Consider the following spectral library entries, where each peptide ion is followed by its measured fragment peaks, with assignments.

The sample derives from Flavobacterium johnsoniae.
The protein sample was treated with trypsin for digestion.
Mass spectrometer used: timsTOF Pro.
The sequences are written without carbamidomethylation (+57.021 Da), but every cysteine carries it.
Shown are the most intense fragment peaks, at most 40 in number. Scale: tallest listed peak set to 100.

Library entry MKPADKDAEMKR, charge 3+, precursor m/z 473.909
244.128 2 internal DK
303.213 1 y(2)
315.165 1 internal ADK
324.065 2
335.997 2
369.160 2
375.187 2 y(6)^2
412.220 3 internal KPAD
432.205 2
468.900 3
487.742 1 y(8)-H2O^2
502.050 2
531.167 2
545.295 2 y(4)-H2O
546.760 2
563.303 8 y(4)
567.291 2
572.288 4 y(10)-NH3^2
583.754 1
603.252 2
634.331 12 y(5)
637.328 1
644.837 2 y(11)^2
645.339 6
704.341 1
709.287 2
728.322 2
732.337 3 y(6)-NH3
749.367 22 y(6)
772.276 2
778.321 2
877.480 11
890.418 2
986.457 3 b(9)
992.486 4 y(8)
995.488 2
1063.539 21 y(9)
1064.515 17
1075.520 2
1160.572 100 y(10)
Certainty: 0.99

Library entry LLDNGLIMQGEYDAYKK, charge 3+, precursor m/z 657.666
285.148 3
287.109 6
372.187 5
383.157 4
400.189 13
438.261 5
487.232 4 y(8)^2
495.259 3 b(5)-H2O
496.242 10 b(5)-NH3
513.263 14 b(5)
608.771 3
609.325 3 b(6)-NH3
624.337 5 y(5)
626.356 8 b(6)
644.303 4
651.995 3 p-NH3^3
711.317 3
721.425 4 b(7)-H2O
739.433 4 b(7)
756.357 3
758.381 5 y(13)^2
787.401 3 y(6)
815.397 8 y(14)^2
869.444 5
898.420 3 y(7)-H2O
935.494 4
973.462 23 y(8)
1084.518 7
1101.508 7 y(9)
1232.578 11 y(10)
1345.651 11 y(11)
1727.787 5 y(15)-NH3
1728.790 15
1744.828 100 y(15)
1794.982 4
1841.829 5
1857.919 27 y(16)
1868.829 4
1969.991 11
1976.970 4
Certainty: 0.99

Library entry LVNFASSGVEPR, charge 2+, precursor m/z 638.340
234.124 6
262.115 5
272.170 8 y(2)
327.203 18 b(3)
333.158 12 internal NFA
361.195 3
401.214 5 y(3)
446.274 13
457.242 3 b(4)-NH3
500.282 10 y(4)
502.231 5
531.245 3
545.305 5 b(5)
546.270 2
556.364 2
557.304 23 y(5)
564.235 3
582.301 3
615.315 2 b(6)-NH3
629.831 2 p-NH3^2
644.337 26 y(6)
663.314 3
713.358 3 y(7)-H2O
731.369 100 y(7)
777.402 3
802.411 82 y(8)
947.538 9
949.477 37 y(9)
959.452 3
965.797 10
966.140 10
1028.496 5
1045.514 3 y(10)-H2O
1046.501 6 y(10)-NH3
1063.521 67 y(10)
1074.492 6
1145.565 4 y(11)-NH3
1162.580 2 y(11)
1173.552 5
1173.645 8
Certainty: 0.99